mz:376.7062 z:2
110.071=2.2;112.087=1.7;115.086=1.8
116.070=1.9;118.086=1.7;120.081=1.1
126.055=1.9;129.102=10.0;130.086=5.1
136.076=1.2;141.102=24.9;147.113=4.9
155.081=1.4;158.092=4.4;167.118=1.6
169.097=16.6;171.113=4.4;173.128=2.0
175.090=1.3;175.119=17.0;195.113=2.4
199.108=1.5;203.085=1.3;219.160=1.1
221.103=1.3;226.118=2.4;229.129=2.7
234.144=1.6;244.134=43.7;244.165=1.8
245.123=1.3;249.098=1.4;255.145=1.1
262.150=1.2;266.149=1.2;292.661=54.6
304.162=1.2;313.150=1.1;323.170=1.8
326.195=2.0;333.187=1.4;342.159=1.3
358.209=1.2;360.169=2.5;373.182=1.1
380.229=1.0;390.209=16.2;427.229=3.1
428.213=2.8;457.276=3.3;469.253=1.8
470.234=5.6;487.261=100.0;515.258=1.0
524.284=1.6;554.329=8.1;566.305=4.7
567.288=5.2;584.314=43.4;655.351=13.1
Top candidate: PAPPGASR
Estimated confidence: 99%
Next best: none
Mods: none
Elemental formula: C32H53N11O10
Calculated monoisotopic mass: 751.3977 Da
Mass error: +0.2 ppm
Explained intensity: 82%
Cleavages seen: 7 of 7
Protein: EMILIN-3 (EMILIN3, Q9NT22)
Location: 31-38
Protein's organism: Homo sapiens
Residues the ladder does not order: none
Marked peaks: y5 487.261 | y6^2 292.661 | y5^2 244.134 | y6 584.314 | a2 141.102 | y1 175.119 | b2 169.097 | y4 390.209 | y7 655.351 | y5-NH3 470.234 | y6-NH3 567.288 | y6-H2O 566.305 | y1-NH3 158.092 | internal PGA 226.118 | internal PP 195.113 | internal APPG 323.170 | y5-H2O 469.253 | immonium R-NH3 112.087 | internal PP-CO 167.118 | y3 333.187 | internal PG 155.081 | y2-NH3 245.123 | b3 266.149 | y2 262.150 | internal PGAS 313.150 | y4-NH3 373.182

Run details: This sample is of Homo sapiens origin. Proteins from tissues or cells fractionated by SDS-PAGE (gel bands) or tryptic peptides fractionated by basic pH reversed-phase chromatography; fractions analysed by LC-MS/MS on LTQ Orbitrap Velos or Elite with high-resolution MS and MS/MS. Sample conditions: clinical group: histologically normal; time: adult; material: testis; extract: SDS-PAGE gel protein fractionation; method: gel fractionation, LTQ Orbitrap Elite; fraction: 18. Digestion was done with trypsin. Peptide fragmentation: HCD.